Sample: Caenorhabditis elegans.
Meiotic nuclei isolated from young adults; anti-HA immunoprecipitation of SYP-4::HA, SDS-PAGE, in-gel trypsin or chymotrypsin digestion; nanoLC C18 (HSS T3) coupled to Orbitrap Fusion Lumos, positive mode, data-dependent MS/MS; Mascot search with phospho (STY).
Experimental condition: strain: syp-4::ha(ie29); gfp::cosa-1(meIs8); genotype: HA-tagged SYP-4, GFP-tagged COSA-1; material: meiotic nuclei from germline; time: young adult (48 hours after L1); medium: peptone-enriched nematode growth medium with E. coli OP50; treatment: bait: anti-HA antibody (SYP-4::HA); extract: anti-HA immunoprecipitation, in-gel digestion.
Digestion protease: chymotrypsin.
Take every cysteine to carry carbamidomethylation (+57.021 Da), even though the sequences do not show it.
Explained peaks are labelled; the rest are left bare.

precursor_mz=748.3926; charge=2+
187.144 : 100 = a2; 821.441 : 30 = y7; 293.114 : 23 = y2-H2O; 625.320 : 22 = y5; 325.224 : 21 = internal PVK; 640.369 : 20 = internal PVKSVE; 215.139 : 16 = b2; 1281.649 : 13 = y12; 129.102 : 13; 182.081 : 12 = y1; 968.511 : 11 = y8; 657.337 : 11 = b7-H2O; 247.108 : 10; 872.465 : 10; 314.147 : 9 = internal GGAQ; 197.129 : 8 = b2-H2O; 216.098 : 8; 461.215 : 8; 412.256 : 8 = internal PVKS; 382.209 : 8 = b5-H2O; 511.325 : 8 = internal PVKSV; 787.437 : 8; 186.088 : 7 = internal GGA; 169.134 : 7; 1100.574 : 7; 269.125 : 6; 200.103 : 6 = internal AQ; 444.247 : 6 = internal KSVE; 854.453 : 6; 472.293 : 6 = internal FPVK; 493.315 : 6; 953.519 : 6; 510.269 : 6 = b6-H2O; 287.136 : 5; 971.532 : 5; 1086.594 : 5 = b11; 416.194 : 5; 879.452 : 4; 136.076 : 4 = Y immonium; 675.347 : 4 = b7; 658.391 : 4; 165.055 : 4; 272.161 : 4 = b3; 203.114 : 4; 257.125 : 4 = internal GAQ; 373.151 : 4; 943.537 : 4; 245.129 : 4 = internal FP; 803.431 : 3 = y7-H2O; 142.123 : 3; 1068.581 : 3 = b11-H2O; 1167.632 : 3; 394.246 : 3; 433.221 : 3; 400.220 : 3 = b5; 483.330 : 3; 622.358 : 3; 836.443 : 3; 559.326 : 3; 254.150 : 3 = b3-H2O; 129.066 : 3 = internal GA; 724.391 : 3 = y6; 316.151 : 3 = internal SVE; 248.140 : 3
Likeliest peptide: TIGGAQFPVKSVEY
Certainty: confident
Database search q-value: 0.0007 | Order not shown by the fragments: T1-I2, G4-A5, K10-S11, V12-E13